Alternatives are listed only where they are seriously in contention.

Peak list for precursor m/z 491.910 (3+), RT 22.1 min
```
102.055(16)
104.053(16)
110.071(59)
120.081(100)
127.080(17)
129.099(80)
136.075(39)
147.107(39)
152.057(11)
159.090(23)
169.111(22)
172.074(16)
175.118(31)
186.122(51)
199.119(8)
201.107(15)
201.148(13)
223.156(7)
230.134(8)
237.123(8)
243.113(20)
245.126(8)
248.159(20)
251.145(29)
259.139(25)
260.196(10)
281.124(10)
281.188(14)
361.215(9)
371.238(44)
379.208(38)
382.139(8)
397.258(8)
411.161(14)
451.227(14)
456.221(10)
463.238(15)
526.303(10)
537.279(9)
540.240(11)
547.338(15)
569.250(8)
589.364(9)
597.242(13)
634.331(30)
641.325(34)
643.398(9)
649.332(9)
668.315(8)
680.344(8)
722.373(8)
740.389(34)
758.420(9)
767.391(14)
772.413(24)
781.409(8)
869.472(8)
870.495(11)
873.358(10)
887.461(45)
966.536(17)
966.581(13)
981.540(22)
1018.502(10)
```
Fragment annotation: 102.055 [E immonium]; 104.053 [M immonium]; 110.071 [H immonium]; 120.081 [F immonium]; 186.122 [a2]; 260.196 [y2]; 382.139 [int. DEH]; 397.258 [y3]; 456.221 [b5]; 526.303 [y4]; 569.250 [b6-H2O]; 641.325 [y5]; 680.344 [y12^2]; 722.373 [y6-H2O]; 740.389 [y6]; 887.461 [y7]; 1018.502 [y8]
Top hit: NVGNAMFVDEHLK [high, 99%]
PTMs: none; Chemical formula: C64H100N18O20S; Calculated mass: 1472.7082 Da; Bond coverage: 8 of 12; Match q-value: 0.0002; Order not shown by the fragments: V2-A5, L12-K13

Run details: Peptides were produced with trypsin as the protease.